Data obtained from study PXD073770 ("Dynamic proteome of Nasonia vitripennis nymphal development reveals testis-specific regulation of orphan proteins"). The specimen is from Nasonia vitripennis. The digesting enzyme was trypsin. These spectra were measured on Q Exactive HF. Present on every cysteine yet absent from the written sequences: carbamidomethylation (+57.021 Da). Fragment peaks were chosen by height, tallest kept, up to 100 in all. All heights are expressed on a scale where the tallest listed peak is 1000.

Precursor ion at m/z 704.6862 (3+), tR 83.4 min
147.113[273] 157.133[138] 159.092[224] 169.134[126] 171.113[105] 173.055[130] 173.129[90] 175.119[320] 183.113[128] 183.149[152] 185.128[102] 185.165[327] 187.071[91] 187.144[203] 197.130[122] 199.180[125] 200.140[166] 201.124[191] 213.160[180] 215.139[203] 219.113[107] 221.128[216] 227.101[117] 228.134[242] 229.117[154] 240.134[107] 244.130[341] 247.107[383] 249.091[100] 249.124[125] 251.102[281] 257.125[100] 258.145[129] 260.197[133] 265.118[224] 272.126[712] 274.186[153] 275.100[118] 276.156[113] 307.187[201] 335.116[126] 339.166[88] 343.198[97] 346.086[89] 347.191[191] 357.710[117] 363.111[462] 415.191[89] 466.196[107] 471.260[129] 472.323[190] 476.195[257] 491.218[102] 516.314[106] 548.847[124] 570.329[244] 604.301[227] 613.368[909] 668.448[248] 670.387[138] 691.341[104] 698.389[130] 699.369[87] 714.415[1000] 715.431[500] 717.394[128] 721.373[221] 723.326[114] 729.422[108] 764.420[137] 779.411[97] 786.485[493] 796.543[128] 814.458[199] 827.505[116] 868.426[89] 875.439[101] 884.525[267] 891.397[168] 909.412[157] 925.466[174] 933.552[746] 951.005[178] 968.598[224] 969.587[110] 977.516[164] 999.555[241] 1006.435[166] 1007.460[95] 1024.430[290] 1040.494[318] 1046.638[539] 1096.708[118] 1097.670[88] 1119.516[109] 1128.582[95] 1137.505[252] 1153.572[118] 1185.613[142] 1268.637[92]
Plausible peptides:
  TM(ox)LELLNQLDGFSSTADIK (prob. 0.90)
Formula: C91H150N22O33S
Theoretical neutral mass: 2111.0456 Da
Intensity explained: 9%
Bonds covered: 10 of 18
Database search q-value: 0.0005
Source protein: AAA+ ATPase domain-containing protein (100115023, A0A7M7GEU2)
Organism: Nasonia vitripennis
Precursor neutral mass: 2111.037 Da
Order taken from the database: T1-M2, L3-E4, N7-Q8, G11-F12, S13-D17
Fragment annotation: y1 (147.113), b2 (249.091), y2 (260.197), b4 (491.218), b5 (604.301), b6-H2O (699.369), b6 (717.394), y7 (721.373), y9 (925.466), y10 (1040.494), y11 (1153.572)